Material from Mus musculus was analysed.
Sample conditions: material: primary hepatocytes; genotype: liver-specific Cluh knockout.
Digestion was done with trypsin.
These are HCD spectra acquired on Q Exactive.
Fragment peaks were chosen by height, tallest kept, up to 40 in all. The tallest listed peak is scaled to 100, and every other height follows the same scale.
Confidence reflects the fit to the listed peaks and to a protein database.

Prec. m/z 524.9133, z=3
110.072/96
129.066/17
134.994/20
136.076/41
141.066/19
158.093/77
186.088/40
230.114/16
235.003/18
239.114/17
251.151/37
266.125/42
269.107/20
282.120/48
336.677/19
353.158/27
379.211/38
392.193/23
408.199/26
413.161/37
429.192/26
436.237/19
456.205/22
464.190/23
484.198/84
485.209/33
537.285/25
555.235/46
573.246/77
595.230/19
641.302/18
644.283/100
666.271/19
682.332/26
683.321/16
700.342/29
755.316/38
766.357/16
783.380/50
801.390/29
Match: NAIHTYTQAGSHMAA (almost certain)
Modified residues: none | Calculated monoisotopic mass: 1571.7151 Da | Precursor error: +1.9 ppm | Source protein: Catalase (Cat, P24270) | Protein positions: 507-521 | Organism: Mus musculus | Termini: one end was not made by the enzyme | Residues whose order the peaks leave open: N1-A2, I3-Y6, G10-S11, M13-A15
Fragment matches: {"y4": 429.192, "y6": 573.246, "y7": 644.283, "b2": 186.088, "b6": 700.342, "b7": 801.390, "b12(2+)": 641.302, "y6-18": 555.235, "y8-17": 755.316, "b6-18": 682.332, "b6-17": 683.321, "b7-18": 783.380, "b7-18(2+)": 392.193, "a2": 158.093, "int. AG": 129.066, "int. TQ": 230.114, "int. HT": 239.114, "int. IH": 251.151, "int. HM": 269.107, "int. GSH": 282.120, "int. AGSH": 353.158, "int. GSHM": 413.161, "imm H": 110.072, "imm Y": 136.076}